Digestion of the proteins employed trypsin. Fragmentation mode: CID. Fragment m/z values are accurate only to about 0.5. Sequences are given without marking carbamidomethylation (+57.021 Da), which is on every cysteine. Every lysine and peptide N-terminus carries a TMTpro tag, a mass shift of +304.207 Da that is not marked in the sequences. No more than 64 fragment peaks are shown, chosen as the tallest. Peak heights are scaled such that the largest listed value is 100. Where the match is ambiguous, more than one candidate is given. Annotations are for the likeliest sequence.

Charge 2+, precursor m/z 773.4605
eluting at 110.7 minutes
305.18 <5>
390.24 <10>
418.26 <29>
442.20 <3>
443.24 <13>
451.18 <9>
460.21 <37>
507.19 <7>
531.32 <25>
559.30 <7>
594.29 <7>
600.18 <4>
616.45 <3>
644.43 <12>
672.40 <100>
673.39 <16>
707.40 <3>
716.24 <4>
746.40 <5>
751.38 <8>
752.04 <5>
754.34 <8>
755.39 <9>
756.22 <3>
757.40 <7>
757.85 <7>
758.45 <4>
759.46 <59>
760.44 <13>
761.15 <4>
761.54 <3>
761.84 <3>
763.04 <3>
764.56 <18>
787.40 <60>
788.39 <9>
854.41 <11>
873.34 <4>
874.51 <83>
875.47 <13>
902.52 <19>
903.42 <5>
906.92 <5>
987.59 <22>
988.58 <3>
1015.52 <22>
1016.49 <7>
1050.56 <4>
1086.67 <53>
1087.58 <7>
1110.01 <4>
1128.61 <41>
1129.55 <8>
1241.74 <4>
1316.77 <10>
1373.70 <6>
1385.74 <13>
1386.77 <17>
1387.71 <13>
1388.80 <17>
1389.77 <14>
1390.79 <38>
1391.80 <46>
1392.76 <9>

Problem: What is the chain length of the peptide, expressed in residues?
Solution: Peptide length = 11 residues.

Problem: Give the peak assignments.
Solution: 460.21 = y(4), 559.30 = y(5) +V, 672.40 = y(6) +L, 787.40 = y(7) +D, 902.52 = y(8) +D, 1015.52 = y(9) +L, 1128.61 = y(10) +L, 418.26 = b(1) +L, 531.32 = b(2) +L, 644.43 = b(3) +L, 759.46 = b(4) +D, 874.51 = b(5) +D, 987.59 = b(6) +L, 1086.67 = b(7) +V, 442.20 = y(4)-H2O, 443.24 = y(4)-NH3, 390.24 = a(1), 616.45 = a(3), 764.56 = prec-H2O++, 673.39 = y(6) 13C, 760.44 = b(4) 13C, 788.39 = y(7) 13C, 875.47 = b(5) 13C, 903.42 = y(8) 13C, 988.58 = b(6) 13C, 1016.49 = y(9) 13C, 1087.58 = b(7) 13C, 1129.55 = y(10) 13C

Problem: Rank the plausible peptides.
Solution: LLLDDLVPTSR
Probability: 0.99

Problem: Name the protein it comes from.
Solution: rRNA methyltransferase 1, mitochondrial (MRM1, Q6IN84), residues 38 to 48.

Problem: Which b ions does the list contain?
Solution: b1, b2, b3, b4, b5, b6 and b7.